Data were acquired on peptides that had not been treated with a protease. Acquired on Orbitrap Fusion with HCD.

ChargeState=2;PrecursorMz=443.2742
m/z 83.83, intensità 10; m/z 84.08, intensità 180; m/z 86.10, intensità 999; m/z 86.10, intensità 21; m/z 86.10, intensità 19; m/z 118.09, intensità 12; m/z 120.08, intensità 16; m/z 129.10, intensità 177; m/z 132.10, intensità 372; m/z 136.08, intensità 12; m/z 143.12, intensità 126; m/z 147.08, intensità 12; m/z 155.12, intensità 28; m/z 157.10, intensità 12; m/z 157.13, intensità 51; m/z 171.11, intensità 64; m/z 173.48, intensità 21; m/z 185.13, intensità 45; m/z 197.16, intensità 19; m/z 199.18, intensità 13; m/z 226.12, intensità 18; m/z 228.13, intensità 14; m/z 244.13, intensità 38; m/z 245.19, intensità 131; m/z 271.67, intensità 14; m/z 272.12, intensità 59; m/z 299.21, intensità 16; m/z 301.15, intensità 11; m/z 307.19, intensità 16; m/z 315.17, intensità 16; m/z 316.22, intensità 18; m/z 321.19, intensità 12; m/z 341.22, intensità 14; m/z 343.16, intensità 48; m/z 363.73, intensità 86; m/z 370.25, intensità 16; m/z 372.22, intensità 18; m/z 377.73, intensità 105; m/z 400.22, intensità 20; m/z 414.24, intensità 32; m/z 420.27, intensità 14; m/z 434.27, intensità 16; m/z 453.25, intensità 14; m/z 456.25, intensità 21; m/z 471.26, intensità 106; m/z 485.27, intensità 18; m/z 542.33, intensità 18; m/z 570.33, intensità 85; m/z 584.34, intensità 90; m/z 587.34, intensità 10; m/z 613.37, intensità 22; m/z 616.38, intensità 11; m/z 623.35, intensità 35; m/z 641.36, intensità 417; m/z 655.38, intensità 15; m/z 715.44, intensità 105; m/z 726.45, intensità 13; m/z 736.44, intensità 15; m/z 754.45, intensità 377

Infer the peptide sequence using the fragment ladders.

The precursor appears at m/z 443.2742 with charge 2+; its neutral mass is 884.534 Da.

Here is the y series, read from the C-terminus and starting from water plus a proton (19.018):
y1 132.10: +113.08 = L/I
y2 245.19: +113.09 = L/I
y3 316.22: +71.03 = A
y ion 587.34: +271.12 = maybe D + R; order not shown
y ion 715.44: +128.10 = K
Last y ion to whole peptide (MH+): 170.10 = maybe A + V, or G + L/I; order not shown

b ladder (N-terminus first), start = proton (1.007):
b2 171.11: +170.10 = maybe A + V, or G + L/I; order not shown
b3 299.21: +128.10 = K
b4 414.24: +115.03 = D
b5 471.26: +57.02 = G
b6 570.33: +99.07 = V
b7 641.36: +71.03 = A
b8 754.45: +113.09 = L/I
From the last b ion up to MH+ less water: 113.08 = L/I

These steps get as far as <gap 170.10>KDGVALL, leaving the gaps open. Each L may be isoleucine.

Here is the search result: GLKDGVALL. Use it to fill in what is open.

170.10 Da is GL, whose residues add up to 170.106.
Whole peptide: calculated 884.533 Da, measured 884.534.

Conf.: almost certain
Fragment matches: y1 132.10 | y2 245.19 | y3 316.22 | y6 587.34 | y7 715.44 | b2 171.11 | b3 299.21 | b4 414.24 | b5 471.26 | b6 570.33 | b7 641.36 | b7^2+ 321.19 | b8 754.45 | b8^2+ 377.73 | b5-18 453.25 | b7-18 623.35 | b8-18 736.44 | a2 143.12 | a6 542.33 | a7 613.37 | a8 726.45 | p-18^2+ 434.27 | internal GV-28 129.10 | internal GV 157.10 | internal AL-28 157.13 | internal AL 185.13 | internal GVA 228.13 | internal KD 244.13 | internal DGV 272.12 | internal KDG 301.15 | internal GVAL 341.22 | internal DGVA 343.16 | internal KDGV 400.22 | imm K-17 84.08 | imm L/I 86.10